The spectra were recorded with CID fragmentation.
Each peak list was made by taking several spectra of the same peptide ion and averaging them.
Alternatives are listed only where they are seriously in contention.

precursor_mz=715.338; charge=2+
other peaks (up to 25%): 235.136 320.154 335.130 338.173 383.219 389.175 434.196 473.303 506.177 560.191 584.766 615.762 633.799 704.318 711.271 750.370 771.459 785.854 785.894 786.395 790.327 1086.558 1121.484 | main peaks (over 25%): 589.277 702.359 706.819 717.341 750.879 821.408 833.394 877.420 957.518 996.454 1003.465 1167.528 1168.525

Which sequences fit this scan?
* YVGNYMLGGHYR (prob. 0.99)

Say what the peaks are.
338.173 is y2 +YR; 589.277 is y5 +GGH; 702.359 is y6 +L; 833.394 is y7 +M; 996.454 is y8 +Y; 1167.528 is y10 +GN; 633.799 is y11^2 +V; 320.154 is b3 +YVG; 434.196 is b4 +N; 711.271 is b6-NH3; 235.136 is a2; 706.819 is prec-NH3^2; 335.130 is internal GNY; 1168.525 is y10 M+1